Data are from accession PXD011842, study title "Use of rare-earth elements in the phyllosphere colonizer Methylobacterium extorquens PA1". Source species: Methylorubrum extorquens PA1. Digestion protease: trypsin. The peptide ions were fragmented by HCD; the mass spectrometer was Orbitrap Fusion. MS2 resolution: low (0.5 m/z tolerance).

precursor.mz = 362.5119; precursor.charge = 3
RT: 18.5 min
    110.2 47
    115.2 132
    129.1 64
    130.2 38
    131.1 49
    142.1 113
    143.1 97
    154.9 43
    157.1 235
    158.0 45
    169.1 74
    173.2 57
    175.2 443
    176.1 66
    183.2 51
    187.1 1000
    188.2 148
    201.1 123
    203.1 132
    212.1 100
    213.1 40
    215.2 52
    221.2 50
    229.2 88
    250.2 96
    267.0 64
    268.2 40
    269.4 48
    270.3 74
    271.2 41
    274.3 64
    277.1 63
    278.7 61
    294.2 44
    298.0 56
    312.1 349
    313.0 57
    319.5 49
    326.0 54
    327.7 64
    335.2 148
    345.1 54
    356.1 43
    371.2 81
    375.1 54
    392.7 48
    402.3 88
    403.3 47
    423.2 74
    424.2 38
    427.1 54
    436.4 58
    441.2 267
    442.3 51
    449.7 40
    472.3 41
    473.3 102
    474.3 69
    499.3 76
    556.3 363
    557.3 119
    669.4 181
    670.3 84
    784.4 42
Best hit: TISDLDEHR (99%)
Modifications: none
Formula: C44H72N14O18
Precursor mass error: -0.9 ppm
Intensity explained: 55%
Source protein: LysR family transcriptional regulator (BK022_18770, A0A1S1NXM7)
Location: 179-187
Precursor neutral mass: 1084.514 Da
Residues the ladder does not order: T1-I2
Labelled peaks: {"y1+ +R": 175.2, "y2+ +H": 312.1, "y3+ +E": 441.2, "y4+ +D": 556.3, "y4++": 278.7, "y5+ +L": 669.4, "y5++": 335.2, "y6+ +D": 784.4, "y6++": 392.7, "y7++ +S": 436.4, "b2+ +TI": 215.2, "y2-H2O+": 294.2, "y3-H2O+": 423.2, "a2+": 187.1, "a3+": 274.3, "y1-H2O+ or y2++": 157.1, "immonium H": 110.2, "y3+ iso1": 442.3, "y4+ iso1": 557.3, "y5+ iso1": 670.3}